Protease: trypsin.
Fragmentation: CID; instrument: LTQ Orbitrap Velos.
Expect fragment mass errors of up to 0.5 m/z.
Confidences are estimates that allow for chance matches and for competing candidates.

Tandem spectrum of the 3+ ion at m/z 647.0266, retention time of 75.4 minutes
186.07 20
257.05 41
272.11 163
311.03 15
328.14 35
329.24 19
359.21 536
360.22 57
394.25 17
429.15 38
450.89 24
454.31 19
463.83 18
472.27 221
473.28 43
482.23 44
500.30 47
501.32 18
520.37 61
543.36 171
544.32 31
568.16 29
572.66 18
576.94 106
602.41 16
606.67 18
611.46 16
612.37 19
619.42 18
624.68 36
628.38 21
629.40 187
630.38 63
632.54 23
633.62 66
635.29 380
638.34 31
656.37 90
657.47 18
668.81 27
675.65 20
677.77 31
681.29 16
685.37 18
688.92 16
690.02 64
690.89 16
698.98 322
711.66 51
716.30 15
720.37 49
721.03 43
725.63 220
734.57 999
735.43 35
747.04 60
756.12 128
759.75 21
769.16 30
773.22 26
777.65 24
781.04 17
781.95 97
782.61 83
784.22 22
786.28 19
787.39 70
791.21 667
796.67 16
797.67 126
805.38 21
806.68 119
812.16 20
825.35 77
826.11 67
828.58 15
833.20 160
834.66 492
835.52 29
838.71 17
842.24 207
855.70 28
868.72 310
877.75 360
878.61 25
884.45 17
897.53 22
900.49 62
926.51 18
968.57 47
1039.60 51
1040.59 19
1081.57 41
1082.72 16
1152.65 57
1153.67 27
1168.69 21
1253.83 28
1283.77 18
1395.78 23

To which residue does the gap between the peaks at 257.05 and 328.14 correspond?
The gap comes to 71.09. The residue that fits is alanine (A), residue mass 71.04.

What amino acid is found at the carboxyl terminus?
Residue: arginine (R).

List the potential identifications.
1. GQAATAPTDLIIMLALSPR	0.99

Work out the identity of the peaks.
257.05 is b3, 272.11 is y2, 328.14 is b4, 359.21 is y3, 360.22 is y3 isotope, 429.15 is b5, 450.89 is y8 2+, 472.27 is y4, 473.28 is y4 isotope, 482.23 is b6-H2O, 500.30 is b6, 501.32 is b6 isotope, 520.37 is b11 2+, 543.36 is y5, 544.32 is y5 isotope, 576.94 is b12 2+, 638.34 is y6-H2O, 656.37 is y6, 657.47 is y6 isotope, 698.98 is b14 2+, 720.37 is y13 2+, 725.63 is b15-H2O 2+, 734.57 is b15 2+, 756.12 is y14 2+, 781.95 is b16-H2O 2+, 787.39 is y7, 791.21 is b16 2+, 797.67 is y15-H2O 2+, 806.68 is y15 2+, 833.20 is y16-H2O 2+, 834.66 is b17 2+, 842.24 is y16 2+, 877.75 is y17 2+, 900.49 is y8, 1039.60 is b11, 1040.59 is b11 isotope, 1152.65 is b12, 1153.67 is b12 isotope